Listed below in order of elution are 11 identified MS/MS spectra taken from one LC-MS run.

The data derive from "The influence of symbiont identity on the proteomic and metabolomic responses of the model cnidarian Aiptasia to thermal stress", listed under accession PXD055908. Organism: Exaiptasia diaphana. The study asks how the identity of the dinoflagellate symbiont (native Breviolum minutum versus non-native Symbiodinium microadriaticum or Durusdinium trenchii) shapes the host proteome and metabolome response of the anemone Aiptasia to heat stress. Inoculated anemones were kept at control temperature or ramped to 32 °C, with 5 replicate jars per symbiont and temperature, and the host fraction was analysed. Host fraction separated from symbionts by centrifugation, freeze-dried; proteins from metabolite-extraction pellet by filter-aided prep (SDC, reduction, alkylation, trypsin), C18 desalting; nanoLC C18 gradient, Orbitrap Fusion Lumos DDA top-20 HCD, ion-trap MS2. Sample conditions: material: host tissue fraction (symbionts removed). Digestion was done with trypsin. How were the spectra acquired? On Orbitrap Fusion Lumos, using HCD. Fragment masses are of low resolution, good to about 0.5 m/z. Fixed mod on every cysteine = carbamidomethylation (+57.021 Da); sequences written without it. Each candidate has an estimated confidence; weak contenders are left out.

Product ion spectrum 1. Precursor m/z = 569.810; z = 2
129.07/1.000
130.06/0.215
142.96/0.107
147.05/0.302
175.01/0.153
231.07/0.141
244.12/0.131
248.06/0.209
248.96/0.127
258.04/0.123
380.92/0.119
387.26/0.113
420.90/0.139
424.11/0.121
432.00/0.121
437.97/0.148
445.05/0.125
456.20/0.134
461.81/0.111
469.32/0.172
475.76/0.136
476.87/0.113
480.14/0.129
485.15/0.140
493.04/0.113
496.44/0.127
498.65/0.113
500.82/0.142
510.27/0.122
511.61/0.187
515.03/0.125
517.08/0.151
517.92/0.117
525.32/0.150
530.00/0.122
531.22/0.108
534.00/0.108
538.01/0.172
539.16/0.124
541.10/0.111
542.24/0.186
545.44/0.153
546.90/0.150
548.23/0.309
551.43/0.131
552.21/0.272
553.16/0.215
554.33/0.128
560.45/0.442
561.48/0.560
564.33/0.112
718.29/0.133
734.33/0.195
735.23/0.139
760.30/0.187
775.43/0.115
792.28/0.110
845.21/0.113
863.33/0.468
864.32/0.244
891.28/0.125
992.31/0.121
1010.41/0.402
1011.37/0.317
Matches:
#1 KFESVNSVTK, probability 99%
Peaks accounted for: 129.07 [y1-H2O]; 147.05 [y1]; 231.07 [y2-NH3]; 248.06 [y2 or a2]; 258.04 [b2-H2O]; 548.23 [y5]; 560.45 [prec-H2O 2+]; 734.33 [y7]; 792.28 [b7]; 863.33 [y8]; 864.32 [y8 M+1]; 891.28 [b8]; 1010.41 [y9]; 1011.37 [y9 M+1]

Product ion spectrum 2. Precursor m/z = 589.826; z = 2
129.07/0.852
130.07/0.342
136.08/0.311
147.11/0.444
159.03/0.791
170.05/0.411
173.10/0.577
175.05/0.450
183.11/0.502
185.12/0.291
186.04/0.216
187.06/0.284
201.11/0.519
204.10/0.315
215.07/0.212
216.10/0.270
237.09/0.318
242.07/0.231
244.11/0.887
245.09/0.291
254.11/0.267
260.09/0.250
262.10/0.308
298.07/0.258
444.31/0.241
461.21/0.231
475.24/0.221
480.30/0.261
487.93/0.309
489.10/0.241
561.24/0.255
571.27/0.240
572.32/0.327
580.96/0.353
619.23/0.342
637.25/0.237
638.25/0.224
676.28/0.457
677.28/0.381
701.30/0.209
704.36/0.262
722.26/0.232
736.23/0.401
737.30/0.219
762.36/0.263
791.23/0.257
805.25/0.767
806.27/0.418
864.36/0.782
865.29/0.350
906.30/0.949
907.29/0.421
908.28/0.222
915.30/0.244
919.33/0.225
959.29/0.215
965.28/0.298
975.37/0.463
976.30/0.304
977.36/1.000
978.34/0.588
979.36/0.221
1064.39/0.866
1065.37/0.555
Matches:
#1 KGSSDPYAIIK, probability 99%
Peaks accounted for: 129.07 [y1-H2O]; 136.08 [imm(Y)]; 147.11 [y1]; 242.07 [y2-H2O]; 260.09 [y2]; 444.31 [y4]; 475.24 [b5]; 572.32 [b6]; 580.96 [prec-H2O 2+]; 704.36 [y6]; 906.30 [y8]; 907.29 [y8 M+1]; 919.33 [b9]

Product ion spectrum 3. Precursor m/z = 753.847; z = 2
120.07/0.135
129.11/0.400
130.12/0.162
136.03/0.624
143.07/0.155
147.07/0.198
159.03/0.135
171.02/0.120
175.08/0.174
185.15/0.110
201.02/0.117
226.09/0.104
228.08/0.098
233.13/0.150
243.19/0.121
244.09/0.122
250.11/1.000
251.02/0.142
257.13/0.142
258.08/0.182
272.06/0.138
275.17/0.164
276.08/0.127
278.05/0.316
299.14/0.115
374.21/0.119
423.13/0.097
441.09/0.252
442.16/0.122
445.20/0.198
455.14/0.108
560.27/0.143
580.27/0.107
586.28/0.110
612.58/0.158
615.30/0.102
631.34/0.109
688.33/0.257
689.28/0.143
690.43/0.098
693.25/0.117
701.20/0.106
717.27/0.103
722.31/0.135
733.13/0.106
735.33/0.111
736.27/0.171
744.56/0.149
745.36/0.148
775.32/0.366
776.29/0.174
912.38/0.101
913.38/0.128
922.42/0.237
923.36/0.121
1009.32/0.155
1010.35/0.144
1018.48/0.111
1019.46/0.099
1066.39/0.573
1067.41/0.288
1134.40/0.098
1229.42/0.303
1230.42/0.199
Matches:
#1 NYYGSFSGADAVQK, probability 99%
Peaks accounted for: 120.07 [imm(F)]; 129.11 [y1-H2O]; 136.03 [imm(Y)]; 147.07 [y1]; 250.11 [a2]; 257.13 [y2-H2O]; 258.08 [y2-NH3]; 275.17 [y2]; 278.05 [b2]; 374.21 [y3]; 423.13 [b3-H2O]; 441.09 [b3]; 445.20 [y4]; 560.27 [y5]; 615.30 [y12 2+]; 631.34 [y6]; 688.33 [y7]; 689.28 [y7 M+1]; 775.32 [y8]; 776.29 [y8 M+1]; 922.42 [y9]; 923.36 [y9 M+1]; 1009.32 [y10]; 1066.39 [y11]; 1067.41 [y11 M+1]; 1229.42 [y12]; 1230.42 [y12 M+1]

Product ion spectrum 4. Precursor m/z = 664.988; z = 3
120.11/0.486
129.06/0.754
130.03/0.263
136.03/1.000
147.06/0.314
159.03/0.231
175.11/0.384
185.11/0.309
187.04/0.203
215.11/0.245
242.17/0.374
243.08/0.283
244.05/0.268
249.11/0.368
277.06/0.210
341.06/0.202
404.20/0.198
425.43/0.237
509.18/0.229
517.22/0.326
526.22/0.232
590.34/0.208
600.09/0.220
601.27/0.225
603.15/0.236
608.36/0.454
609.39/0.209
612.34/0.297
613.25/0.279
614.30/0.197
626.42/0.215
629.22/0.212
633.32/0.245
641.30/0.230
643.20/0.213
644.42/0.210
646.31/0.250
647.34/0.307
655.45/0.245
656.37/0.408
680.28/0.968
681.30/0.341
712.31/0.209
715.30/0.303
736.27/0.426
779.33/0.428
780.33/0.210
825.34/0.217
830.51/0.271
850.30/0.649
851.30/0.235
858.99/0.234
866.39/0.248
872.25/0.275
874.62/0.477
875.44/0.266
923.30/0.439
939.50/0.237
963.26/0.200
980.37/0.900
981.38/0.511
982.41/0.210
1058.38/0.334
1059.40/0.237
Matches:
#1 LHEEVQNYGGSVYLNDR, probability 99%
Peaks accounted for: 136.03 [imm(Y)]; 175.11 [y1]; 404.20 [y3]; 509.18 [b4]; 517.22 [y4]; 629.22 [y11 2+]; 680.28 [y5]; 681.30 [y5 M+1]; 736.27 [b6]; 779.33 [y6]; 780.33 [y6 M+1]; 850.30 [b7]; 851.30 [b7 M+1]; 866.39 [y7]; 872.25 [y15 2+]; 923.30 [y8]; 980.37 [y9]; 981.38 [y9 M+1]

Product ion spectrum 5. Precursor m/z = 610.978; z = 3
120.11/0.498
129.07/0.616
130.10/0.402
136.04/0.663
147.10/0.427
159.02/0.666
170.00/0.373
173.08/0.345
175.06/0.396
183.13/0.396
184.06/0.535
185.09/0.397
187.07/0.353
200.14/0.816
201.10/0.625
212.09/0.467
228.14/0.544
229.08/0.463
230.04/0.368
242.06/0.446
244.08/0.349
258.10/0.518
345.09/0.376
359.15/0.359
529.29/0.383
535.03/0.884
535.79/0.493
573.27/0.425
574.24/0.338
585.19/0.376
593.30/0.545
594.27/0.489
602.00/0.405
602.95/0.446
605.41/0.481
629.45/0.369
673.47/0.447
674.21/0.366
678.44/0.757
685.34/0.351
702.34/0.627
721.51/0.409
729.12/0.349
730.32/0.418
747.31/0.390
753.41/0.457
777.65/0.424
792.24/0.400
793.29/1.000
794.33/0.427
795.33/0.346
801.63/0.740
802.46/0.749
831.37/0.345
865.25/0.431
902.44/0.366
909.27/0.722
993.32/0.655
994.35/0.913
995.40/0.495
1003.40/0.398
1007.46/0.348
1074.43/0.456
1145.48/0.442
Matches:
#1 NNPCSLAATTAHVSLFK, probability 99%
Peaks accounted for: 120.11 [imm(F)]; 147.10 [y1]; 359.15 [y10 3+]; 573.27 [b5 or y11 2+]; 593.30 [y5]; 673.47 [y13 2+]; 730.32 [y6]; 753.41 [y14 2+]; 801.63 [y7]; 902.44 [y8]; 1003.40 [y9]; 1074.43 [y10]; 1145.48 [y11]

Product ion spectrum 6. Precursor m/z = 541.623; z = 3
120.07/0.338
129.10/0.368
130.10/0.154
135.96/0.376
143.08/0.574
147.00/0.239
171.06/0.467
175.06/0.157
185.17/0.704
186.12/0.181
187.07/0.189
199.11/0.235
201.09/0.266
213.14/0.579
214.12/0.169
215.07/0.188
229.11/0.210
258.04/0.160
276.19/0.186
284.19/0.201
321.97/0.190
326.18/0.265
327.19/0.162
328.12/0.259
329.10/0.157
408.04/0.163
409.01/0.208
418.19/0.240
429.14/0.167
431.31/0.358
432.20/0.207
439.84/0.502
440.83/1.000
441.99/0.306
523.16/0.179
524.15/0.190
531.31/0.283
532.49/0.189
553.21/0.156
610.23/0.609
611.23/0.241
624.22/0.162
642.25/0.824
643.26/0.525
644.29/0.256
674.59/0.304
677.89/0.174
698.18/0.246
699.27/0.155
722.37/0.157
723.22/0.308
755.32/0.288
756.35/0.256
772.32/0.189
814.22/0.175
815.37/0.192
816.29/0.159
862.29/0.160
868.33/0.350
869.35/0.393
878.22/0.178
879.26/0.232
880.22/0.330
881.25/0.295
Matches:
#1 [Acetyl]-ASHSQGIQQLLAAEK, probability 99%
Peaks accounted for: 129.10 [y1-H2O]; 147.00 [y1]; 201.09 [b2]; 213.14 [b4 2+]; 276.19 [y2]; 418.19 [y4]; 531.31 [y5]; 553.21 [b5]; 610.23 [b6]; 611.23 [b6 M+1]; 674.59 [b13 2+]; 723.22 [b7]; 755.32 [y14 2+ or y7-NH3]; 772.32 [y7]

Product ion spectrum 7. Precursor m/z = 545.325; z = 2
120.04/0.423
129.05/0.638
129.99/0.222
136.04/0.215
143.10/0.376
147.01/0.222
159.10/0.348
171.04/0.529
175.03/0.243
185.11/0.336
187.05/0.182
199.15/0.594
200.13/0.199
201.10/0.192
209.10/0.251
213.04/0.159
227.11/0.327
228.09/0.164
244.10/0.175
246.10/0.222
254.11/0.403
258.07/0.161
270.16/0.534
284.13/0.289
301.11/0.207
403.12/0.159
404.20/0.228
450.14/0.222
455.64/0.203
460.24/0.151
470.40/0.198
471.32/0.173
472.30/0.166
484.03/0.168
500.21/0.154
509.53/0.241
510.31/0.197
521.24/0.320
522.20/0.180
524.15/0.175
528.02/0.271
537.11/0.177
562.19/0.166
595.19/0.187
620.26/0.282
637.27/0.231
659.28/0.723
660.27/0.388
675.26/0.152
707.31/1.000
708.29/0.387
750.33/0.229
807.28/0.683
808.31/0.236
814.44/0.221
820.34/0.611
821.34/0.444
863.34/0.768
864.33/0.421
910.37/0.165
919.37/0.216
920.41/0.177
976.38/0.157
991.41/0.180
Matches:
#1 VAVISVAGAFR, probability 99%
Peaks accounted for: 120.04 [imm(F)]; 143.10 [a2]; 171.04 [b2]; 175.03 [y1]; 270.16 [b3]; 450.14 [y4]; 460.24 [y9 2+]; 521.24 [y5]; 620.26 [y6]; 707.31 [y7]; 708.29 [y7 M+1]; 750.33 [b9-H2O]; 820.34 [y8]; 919.37 [y9]

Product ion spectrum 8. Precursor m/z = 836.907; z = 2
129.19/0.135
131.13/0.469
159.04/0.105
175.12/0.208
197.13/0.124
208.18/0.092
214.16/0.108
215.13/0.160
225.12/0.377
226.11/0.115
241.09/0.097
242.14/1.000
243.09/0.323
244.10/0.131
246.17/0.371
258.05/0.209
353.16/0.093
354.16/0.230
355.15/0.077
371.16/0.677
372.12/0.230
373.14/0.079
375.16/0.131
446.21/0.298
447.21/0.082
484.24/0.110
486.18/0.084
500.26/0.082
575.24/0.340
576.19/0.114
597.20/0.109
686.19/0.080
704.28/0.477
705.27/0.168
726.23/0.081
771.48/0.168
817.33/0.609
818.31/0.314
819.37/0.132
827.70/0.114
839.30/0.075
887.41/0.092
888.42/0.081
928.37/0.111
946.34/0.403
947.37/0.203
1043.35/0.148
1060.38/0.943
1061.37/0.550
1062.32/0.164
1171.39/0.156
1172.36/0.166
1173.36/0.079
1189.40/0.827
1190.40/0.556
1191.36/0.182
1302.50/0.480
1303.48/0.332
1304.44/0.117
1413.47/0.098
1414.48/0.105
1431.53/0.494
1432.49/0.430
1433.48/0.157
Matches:
#1 LQELENELEEAEAR, probability 99%
Peaks accounted for: 175.12 [y1]; 214.16 [a2]; 225.12 [b2-NH3]; 242.14 [b2]; 246.17 [y2]; 353.16 [b3-H2O]; 354.16 [b3-NH3]; 355.15 [b3-NH3 M+1]; 371.16 [b3]; 372.12 [b3 M+1]; 375.16 [y3]; 446.21 [y4]; 447.21 [y4 M+1]; 484.24 [b4]; 575.24 [y5]; 576.19 [y5 M+1]; 686.19 [y6-H2O]; 704.28 [y6]; 705.27 [y6 M+1]; 771.48 [y13-H2O 2+]; 817.33 [y7]; 818.31 [y7 M+1]; 827.70 [prec-H2O 2+]; 839.30 [b7-NH3]; 928.37 [y8-H2O]; 946.34 [y8]; 947.37 [y8 M+1]; 1043.35 [y9-NH3]; 1060.38 [y9]; 1061.37 [y9 M+1]; 1171.39 [y10-H2O]; 1189.40 [y10]; 1190.40 [y10 M+1]; 1302.50 [y11]; 1303.48 [y11 M+1]; 1431.53 [y12]; 1432.49 [y12 M+1]

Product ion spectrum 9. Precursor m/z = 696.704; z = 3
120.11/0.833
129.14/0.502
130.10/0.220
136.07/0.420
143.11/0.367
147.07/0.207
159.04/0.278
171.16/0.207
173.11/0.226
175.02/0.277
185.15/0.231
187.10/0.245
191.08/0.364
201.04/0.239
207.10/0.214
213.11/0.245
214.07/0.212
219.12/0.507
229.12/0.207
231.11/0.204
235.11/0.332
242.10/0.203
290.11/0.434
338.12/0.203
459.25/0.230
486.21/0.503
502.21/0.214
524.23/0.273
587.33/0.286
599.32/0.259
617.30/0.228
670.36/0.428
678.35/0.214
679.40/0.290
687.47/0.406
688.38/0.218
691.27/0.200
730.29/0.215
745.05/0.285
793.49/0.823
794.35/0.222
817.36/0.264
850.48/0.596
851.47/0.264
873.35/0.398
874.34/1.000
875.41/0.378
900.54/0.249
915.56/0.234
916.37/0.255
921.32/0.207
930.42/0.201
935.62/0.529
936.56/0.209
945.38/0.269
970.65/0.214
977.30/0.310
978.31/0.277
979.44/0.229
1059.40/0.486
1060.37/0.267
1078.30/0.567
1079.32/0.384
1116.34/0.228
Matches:
#1 FAAVNPDTVDKTVLDNQLK, probability 99%
Peaks accounted for: 120.11 [imm(F)]; 129.14 [y1-H2O]; 147.07 [y1]; 191.08 [a2]; 201.04 [b2-H2O]; 219.12 [b2]; 242.10 [y2-H2O]; 290.11 [b3]; 502.21 [y4]; 587.33 [y10 2+]; 599.32 [y5-H2O]; 617.30 [y5]; 687.47 [y12 2+]; 730.29 [y6]; 745.05 [y13 2+]; 793.49 [y14 2+]; 850.48 [y15 2+]; 930.42 [y8]; 935.62 [y17 2+]

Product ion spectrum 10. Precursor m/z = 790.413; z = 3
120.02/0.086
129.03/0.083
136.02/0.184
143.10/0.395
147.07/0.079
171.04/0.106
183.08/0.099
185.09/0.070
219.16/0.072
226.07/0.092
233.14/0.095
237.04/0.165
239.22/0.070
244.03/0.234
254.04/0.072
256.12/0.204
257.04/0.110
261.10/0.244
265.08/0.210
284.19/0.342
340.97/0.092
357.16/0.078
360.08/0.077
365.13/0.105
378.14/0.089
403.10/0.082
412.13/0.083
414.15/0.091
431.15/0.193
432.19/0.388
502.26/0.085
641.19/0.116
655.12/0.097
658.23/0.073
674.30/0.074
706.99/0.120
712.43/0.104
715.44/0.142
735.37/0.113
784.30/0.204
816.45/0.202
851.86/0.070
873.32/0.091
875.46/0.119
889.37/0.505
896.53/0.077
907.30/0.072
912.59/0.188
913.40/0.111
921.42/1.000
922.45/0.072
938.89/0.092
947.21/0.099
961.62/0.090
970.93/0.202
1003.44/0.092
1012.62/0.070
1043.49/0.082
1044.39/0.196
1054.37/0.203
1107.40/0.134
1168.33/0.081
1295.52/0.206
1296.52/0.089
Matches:
#1 TYIVAQYTPAGNSGAYAANVLPK, probability 99%
Peaks accounted for: 129.03 [y1-H2O]; 136.02 [imm(Y)]; 147.07 [y1]; 226.07 [y2-H2O]; 237.04 [a2]; 239.22 [b4 2+]; 244.03 [y2]; 265.08 [b2]; 357.16 [y3]; 360.08 [b3-H2O]; 378.14 [b3]; 502.26 [y10 2+]; 641.19 [y6]; 712.43 [y7 or b14 2+]; 715.44 [y15 2+]; 875.46 [y8]; 947.21 [y19 2+]; 1003.44 [y10]

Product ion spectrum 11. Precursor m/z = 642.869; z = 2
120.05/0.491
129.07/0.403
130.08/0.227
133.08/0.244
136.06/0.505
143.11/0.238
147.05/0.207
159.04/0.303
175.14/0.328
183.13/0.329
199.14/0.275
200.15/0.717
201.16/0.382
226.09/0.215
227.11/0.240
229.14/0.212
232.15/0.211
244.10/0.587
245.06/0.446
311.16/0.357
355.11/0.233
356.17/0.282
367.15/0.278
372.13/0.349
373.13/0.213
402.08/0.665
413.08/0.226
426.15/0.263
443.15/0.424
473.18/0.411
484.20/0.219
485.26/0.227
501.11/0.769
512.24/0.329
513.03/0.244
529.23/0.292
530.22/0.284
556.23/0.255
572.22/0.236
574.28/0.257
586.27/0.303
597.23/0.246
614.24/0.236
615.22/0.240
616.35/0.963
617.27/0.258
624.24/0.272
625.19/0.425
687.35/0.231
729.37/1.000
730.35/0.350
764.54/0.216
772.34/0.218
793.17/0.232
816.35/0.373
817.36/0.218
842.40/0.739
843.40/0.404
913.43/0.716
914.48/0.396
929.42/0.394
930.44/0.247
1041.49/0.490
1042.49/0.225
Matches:
#1 DQQALISALIGR, probability 99%
Peaks accounted for: 175.14 [y1]; 226.09 [b2-H2O]; 227.11 [b2-NH3]; 232.15 [y2]; 244.10 [b2]; 355.11 [b3-NH3]; 372.13 [b3]; 426.15 [b4-NH3]; 443.15 [b4]; 529.23 [y5]; 556.23 [b5]; 616.35 [y6]; 617.27 [y6 M+1]; 729.37 [y7]; 730.35 [y7 M+1]; 842.40 [y8]; 843.40 [y8 M+1]; 913.43 [y9]; 914.48 [y9 M+1]; 1041.49 [y10]; 1042.49 [y10 M+1]